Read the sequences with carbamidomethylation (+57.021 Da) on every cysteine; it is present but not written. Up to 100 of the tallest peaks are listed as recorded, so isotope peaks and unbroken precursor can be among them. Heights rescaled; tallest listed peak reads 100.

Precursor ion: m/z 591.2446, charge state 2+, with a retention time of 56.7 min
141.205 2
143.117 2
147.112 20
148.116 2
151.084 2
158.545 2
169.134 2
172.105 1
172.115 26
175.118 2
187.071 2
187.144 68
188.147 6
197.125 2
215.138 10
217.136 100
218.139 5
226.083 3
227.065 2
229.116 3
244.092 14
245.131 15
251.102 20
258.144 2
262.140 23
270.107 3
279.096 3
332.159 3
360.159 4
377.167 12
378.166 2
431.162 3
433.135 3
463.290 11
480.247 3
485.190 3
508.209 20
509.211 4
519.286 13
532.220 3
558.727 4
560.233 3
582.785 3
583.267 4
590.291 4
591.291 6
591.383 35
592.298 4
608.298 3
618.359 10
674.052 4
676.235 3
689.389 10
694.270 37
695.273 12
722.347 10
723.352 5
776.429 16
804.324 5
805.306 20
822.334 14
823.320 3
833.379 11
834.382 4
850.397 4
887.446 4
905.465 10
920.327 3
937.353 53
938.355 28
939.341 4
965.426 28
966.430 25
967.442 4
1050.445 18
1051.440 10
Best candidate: MLDQGEMDDK 0.99
Mods: none | Precursor error: +0.5 ppm | Matched intensity: 50% | Backbone bonds with an ion: 8 of 9 | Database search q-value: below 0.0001 | Protein match: Inorganic pyrophosphatase (ppa, A0A1Z3NBQ6) | Protein's organism: Bdellovibrio bacteriovorus | Order taken from the database: G5-E6
Ion assignments:
* 147.11 = y1
* 148.12 = y1 isotope
* 187.07 = internal-GE
* 217.14 = a2
* 218.14 = a2 isotope
* 244.09 = internal-DQ
* 245.13 = b2
* 262.14 = y2
* 332.16 = a3
* 360.16 = b3
* 377.17 = y3
* 508.21 = y4
* 509.21 = y4 isotope
* 694.27 = y6
* 695.27 = y6 isotope
* 804.32 = y7-H2O
* 805.31 = y7-NH3
* 822.33 = y7
* 920.33 = y8-NH3
* 937.35 = y8
* 938.36 = y8 isotope
* 1050.45 = y9
* 1051.44 = y9 isotope

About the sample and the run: Conditions of this sample: organism: Bdellovibrio bacteriovorus; material: cells; extract: whole cell extract; method: Q Exactive, HCD, 120 min gradient. Digest: trypsin. Tandem mass spectra were obtained by HCD.